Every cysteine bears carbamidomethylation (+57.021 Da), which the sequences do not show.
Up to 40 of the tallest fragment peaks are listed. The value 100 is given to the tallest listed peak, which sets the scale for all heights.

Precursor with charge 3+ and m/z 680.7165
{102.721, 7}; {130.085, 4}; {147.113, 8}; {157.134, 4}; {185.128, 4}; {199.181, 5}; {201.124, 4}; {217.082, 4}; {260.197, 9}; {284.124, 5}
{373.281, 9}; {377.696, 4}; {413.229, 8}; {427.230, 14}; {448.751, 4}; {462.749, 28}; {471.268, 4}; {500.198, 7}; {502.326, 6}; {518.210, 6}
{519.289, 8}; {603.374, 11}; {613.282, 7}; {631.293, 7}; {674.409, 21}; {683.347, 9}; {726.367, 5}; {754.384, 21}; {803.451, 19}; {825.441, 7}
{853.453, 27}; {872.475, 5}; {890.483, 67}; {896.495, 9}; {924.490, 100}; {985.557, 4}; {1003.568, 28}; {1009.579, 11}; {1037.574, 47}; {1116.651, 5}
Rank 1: SNLRPDAVAILSEATEILK, 99%
Modifications: none; Elemental formula: C89H154N24O30; Error: +0.7 ppm; Intensity explained: 89%; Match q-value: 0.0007; Neutral mass: 2039.128 Da; Order not shown by the fragments: S1-R4, P5-D6
Fragment ions: [(147.11, "y1"), (260.20, "y2"), (373.28, "y3"), (502.33, "y4"), (603.37, "y5"), (674.41, "y6"), (803.45, "y7"), (890.48, "y8"), (1003.57, "y9"), (1116.65, "y10"), (471.27, "b4"), (683.35, "b6"), (754.38, "b7"), (377.70, "b7 2+"), (853.45, "b8"), (427.23, "b8 2+"), (924.49, "b9"), (462.75, "b9 2+"), (1037.57, "b10"), (519.29, "b10 2+"), (130.09, "y1-NH3"), (872.48, "y8-H2O"), (985.56, "y9-H2O"), (896.50, "a9"), (1009.58, "a10"), (157.13, "internal-AI-CO"), (185.13, "internal-AI"), (201.12, "internal-LS"), (217.08, "internal-SE"), (284.12, "internal-PDA")]

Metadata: Cleaved with trypsin. Mass spectrometer Q Exactive, fragmentation HCD.